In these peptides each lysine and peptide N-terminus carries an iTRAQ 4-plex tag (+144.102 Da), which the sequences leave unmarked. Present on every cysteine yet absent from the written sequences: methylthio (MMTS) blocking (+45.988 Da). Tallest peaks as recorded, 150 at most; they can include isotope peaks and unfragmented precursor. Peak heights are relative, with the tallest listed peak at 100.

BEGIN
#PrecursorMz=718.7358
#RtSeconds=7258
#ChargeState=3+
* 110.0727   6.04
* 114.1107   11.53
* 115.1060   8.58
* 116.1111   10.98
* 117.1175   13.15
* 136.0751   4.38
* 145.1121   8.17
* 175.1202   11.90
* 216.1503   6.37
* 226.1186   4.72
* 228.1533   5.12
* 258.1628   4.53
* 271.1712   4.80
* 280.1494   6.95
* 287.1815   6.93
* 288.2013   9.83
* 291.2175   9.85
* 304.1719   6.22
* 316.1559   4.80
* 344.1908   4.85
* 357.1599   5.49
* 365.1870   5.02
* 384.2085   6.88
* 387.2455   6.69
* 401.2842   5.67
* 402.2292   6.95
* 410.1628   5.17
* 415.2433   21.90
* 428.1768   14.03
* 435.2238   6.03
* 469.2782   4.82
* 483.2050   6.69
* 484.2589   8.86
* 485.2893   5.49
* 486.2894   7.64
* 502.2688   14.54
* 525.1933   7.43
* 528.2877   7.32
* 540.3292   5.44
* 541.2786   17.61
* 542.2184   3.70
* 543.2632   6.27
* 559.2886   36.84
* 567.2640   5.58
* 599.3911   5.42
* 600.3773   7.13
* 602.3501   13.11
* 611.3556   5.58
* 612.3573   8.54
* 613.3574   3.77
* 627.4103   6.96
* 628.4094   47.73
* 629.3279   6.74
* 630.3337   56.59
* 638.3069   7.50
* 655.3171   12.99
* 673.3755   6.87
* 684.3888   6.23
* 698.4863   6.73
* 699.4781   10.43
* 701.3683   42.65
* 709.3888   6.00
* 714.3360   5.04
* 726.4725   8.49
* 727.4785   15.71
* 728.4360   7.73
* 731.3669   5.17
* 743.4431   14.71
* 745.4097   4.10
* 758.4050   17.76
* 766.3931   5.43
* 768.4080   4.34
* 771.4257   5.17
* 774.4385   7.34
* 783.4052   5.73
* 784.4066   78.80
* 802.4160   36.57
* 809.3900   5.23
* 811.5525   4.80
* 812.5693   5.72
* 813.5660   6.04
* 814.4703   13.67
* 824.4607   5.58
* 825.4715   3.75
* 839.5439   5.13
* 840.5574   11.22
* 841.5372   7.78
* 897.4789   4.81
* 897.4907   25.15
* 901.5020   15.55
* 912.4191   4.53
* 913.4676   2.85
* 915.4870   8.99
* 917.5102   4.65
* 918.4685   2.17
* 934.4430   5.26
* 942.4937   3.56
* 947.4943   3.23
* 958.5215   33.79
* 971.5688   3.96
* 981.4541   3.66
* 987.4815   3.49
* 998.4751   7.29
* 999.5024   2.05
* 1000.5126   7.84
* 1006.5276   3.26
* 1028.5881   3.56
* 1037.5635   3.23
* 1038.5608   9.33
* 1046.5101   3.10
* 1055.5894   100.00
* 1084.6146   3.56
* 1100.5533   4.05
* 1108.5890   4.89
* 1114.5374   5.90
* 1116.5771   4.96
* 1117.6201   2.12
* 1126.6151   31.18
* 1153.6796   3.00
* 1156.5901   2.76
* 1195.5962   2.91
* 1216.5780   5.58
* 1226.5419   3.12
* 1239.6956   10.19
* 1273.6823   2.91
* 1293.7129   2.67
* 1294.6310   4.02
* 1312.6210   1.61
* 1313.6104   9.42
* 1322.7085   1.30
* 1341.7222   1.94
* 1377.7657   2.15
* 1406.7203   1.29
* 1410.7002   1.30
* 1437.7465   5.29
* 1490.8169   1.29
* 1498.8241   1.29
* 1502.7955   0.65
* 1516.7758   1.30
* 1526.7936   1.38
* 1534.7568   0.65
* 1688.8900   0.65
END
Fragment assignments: 175.1202 y1 +R; 288.2013 y2 +L; 401.2842 y3 +L; 628.4094 y5 +NI; 743.4431 y6 +D; 814.4703 y7 +A; 901.5020 y8 +S; 958.5215 y9 +G; 1055.5894 y10 +P; 528.2877 y10^2; 1126.6151 y11 +A; 1239.6956 y12 +I; 216.1503 b1 +A; 287.1815 b2 +A; 415.2433 b3 +Q; 502.2688 b4 +S; 559.2886 b5 +G; 630.3337 b6 +A; 701.3683 b7 +A; 802.4160 b8 +T; 915.4870 b9 +L; 1028.5881 b10 +I; 1526.7936 b16; 271.1712 y2-NH3; 1037.5635 y10-H2O; 1038.5608 y10-NH3; 1108.5890 y11-H2O; 611.3556 y12-H2O^2; 484.2589 b4-H2O; 541.2786 b5-H2O; 784.4066 b8-H2O; 897.4907 b9-H2O; 1322.7085 b14-H2O; 387.2455 a3; 226.1186 int(APG); 428.1768 int(PGSAD); 542.2184 int(PGSADN); 114.1107 reporter; 115.1060 reporter; 116.1111 reporter; 117.1175 reporter
Putative peptide: AAQSGAATLIAPGSADNILLR
Certainty: confident, 99%
Elemental formula: C90[13C]3H160N27[15N]O30; Precursor error: -3.3 ppm; Explained intensity: 59%; Organism: Acidithiobacillus ferrooxidans; Observed mass: 2153.186 Da

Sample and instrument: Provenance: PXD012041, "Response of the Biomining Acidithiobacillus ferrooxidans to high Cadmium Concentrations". Derived from Acidithiobacillus ferrooxidans ATCC 53993. Protein digestion was performed with trypsin. The instrument in this experiment was TripleTOF 5600.